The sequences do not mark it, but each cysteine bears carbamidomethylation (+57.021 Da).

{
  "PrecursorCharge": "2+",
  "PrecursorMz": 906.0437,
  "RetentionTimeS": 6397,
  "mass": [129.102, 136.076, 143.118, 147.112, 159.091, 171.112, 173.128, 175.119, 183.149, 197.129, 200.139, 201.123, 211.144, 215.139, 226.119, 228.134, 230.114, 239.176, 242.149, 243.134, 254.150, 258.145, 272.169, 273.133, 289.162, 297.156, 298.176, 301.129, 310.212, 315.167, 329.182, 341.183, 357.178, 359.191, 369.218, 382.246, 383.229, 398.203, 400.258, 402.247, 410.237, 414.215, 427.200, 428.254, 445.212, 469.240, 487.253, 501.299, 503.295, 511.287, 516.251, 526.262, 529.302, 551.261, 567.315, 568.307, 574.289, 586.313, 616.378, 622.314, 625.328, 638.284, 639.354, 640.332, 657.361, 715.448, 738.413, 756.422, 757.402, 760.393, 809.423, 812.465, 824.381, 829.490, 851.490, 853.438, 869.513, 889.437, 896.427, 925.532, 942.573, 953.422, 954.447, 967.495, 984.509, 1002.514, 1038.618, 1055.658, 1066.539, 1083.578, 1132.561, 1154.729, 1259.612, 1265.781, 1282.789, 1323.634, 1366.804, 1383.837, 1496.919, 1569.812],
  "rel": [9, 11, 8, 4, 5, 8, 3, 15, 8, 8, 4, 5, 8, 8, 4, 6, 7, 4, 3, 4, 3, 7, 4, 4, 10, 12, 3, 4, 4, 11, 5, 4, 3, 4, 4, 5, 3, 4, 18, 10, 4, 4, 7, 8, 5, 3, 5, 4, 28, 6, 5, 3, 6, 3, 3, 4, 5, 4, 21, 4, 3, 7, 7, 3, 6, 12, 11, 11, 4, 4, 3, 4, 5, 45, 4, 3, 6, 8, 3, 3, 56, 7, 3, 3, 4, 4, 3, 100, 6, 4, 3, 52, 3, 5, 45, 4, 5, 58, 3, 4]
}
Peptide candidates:
- GLSGLTQVLLNVLTLNR, 99%
Chemical formula: C80H143N23O24; Share of listed intensity explained: 71%; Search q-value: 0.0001; Protein: Glutathione hydrolase 7 (GGT7, Q9UJ14); Protein positions: 569-585; Order not fixed by the main ion series: G1-L2
Identified fragments: y1 175.12, y2 289.16, y3 402.25, y4 503.30, y5 616.38, y6 715.45, y7 829.49, y8 942.57, y9 1055.66, y10 1154.73, y11 1282.79, y12 1383.84, y13 1496.92, b2 171.11, b3 258.15, b4 315.17, b5 428.25, b6 529.30, b7 657.36, b8 756.42, b9 869.51, y7-NH3 812.47, y12-NH3 1366.80, b4-H2O 297.16, b5-H2O 410.24, b6-H2O 511.29, b7-H2O 639.35, b7-NH3 640.33, b8-H2O 738.41, a2 143.12, a5 400.26, internal LS-CO 173.13, internal LT-H2O 197.13, internal QV-CO 200.14, internal LS 201.12, internal LT 215.14, internal QV 228.13, internal TQ 230.11, internal TQV 329.18, internal SGLT 359.19

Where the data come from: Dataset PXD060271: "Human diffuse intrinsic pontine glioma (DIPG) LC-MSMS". Species: Homo sapiens. Conditions of this sample: material: cells; extract: anti-Flag immunoprecipitation. The enzyme used for digestion was trypsin. Spectra from Q Exactive HF, fragmentation method HCD.